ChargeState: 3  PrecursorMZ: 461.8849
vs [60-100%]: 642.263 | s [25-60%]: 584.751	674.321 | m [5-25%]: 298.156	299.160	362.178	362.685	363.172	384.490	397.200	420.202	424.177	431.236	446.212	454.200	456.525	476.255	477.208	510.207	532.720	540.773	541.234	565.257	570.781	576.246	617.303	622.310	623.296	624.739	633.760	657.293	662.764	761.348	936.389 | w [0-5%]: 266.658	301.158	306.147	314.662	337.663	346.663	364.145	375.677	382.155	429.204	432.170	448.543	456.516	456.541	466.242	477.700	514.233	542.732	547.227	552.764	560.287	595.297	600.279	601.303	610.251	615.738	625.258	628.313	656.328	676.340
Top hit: M[+15.9949]PHQLSGGEQQR 99%
Modifications: oxidation on M1; Molecular formula: C55H90N20O20S; Error: -2.3 ppm; Backbone bonds with an ion: 8 of 11; Precursor neutral mass: 1382.633 Da; Order not fixed by the main ion series: M1-H3, Q11-R12
Interpreted peaks: 674.32 -> y(6); 761.35 -> y(7); 541.23 -> b(10)++; 431.24 -> y(3); 623.30 -> b(5); 510.21 -> b(4); 617.30 -> y(5); 477.21 -> b(9)++; 657.29 -> y(6)-NH3; 532.72 -> b(10)-NH3++; 446.21 -> b(4)-CH4SO; 936.39 -> b(9)-NH3; 429.20 -> y(8)-NH3++; 560.29 -> y(4); 346.66 -> b(6)-H2O++; 466.24 -> internal HQLS; 364.15 -> b(3)-H2O; 382.16 -> b(3); 600.28 -> y(5)-NH3; 595.30 -> a(5); 337.66 -> y(6)++

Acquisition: Material from Flavobacterium sp. F52 was analysed. Conditions of this sample: strain: DSM2064 (UW101); material: whole cells; medium: minimal A medium with xyloglucan. Cleaved with trypsin. Spectrometer: Orbitrap Fusion.